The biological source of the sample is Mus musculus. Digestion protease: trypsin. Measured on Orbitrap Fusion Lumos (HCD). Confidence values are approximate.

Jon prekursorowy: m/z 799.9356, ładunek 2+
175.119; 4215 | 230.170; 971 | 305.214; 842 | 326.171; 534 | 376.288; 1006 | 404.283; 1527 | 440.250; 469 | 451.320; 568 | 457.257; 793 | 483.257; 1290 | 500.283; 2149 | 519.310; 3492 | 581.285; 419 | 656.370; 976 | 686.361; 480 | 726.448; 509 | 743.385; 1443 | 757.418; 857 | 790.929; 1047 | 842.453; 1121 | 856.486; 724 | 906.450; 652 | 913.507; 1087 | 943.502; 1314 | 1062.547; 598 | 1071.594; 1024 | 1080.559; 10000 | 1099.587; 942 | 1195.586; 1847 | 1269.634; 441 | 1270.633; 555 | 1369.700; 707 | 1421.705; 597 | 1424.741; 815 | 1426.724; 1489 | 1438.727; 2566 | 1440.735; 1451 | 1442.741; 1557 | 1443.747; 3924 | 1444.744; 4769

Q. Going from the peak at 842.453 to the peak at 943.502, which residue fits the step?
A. The difference is 101.049, which corresponds to threonine (T), residue mass 101.048.

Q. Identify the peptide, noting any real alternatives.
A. [+304.2071]-VDHTVGWPLDR
Confidence in the match: 0.99
Other candidates: none

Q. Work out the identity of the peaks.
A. 175.119 [y1], 305.214 [tag ion], 326.171 [int(PLD)], 376.288 [a1], 404.283 [b1], 457.257 [b6²⁺], 483.257 [y4-NH3], 500.283 [y4], 519.310 [b2], 656.370 [b3], 686.361 [y5], 743.385 [y6], 757.418 [b4], 790.929 [precursor-H2O²⁺], 842.453 [y7], 856.486 [b5], 913.507 [b6], 943.502 [y8], 1062.547 [y9-H2O], 1071.594 [a7], 1080.559 [y9], 1099.587 [b7], 1195.586 [y10], 1424.741 [b10]

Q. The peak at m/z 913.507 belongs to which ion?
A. You are looking at b6 at m/z 913.507, which corresponds to the first 6 residues (VDHTVG), charge 1+.